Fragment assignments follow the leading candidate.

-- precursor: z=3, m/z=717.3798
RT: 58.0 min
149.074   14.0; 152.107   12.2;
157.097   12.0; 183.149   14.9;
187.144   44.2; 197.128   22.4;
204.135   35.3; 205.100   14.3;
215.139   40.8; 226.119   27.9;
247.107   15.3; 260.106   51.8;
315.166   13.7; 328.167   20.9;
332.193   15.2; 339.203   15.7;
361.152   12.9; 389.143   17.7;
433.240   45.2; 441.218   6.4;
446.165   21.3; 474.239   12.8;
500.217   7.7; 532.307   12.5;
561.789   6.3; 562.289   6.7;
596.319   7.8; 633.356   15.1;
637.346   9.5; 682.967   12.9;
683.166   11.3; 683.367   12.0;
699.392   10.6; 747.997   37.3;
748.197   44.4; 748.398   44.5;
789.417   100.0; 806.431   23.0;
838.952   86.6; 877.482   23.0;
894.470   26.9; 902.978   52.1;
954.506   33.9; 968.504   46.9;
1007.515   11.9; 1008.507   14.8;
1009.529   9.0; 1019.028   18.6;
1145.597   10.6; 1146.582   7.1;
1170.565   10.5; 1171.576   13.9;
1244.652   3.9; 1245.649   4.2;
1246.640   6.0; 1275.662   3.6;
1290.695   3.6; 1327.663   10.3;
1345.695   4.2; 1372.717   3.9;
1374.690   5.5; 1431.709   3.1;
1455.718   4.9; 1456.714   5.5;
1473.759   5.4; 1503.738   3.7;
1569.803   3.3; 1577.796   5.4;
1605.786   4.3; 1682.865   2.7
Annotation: y2 +GK at 204.14 | y3 +Q at 332.19 | y4 +T at 433.24 | y5 +V at 532.31 | y6 +T at 633.36 | y8 +PF at 877.48 | y14²⁺ at 789.42 | y15²⁺ +V at 838.95 | y16²⁺ +Q at 902.98 | y17²⁺ +M at 968.50 | y18²⁺ +T at 1019.03 | b2 +LT at 215.14 | b4 +MQ at 474.24 | y3-NH3 at 315.17 | y10-NH3 at 1145.60 | y13-NH3 at 1473.76 | y16-NH3²⁺ at 894.47 | b2-H2O at 197.13 | b3-H2O at 328.17 | a2 at 187.14 | int. MQ at 260.11 | int. TMQ at 361.15
Matches:
#1 LTMQVSSLQREPFTVTQGK 99%
Elemental formula: C93H156N26O30S
Calculated monoisotopic mass: 2149.1201 Da
Cleavages seen: 11 of 18
Measured neutral mass: 2149.118 Da

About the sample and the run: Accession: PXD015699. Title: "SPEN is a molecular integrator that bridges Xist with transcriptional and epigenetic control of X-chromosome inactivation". This one is from Mus musculus. The sample: material: nuclear extract; extract: GFP-trap immunoprecipitate. Digest: trypsin. Setup: Q Exactive HF-X, HCD.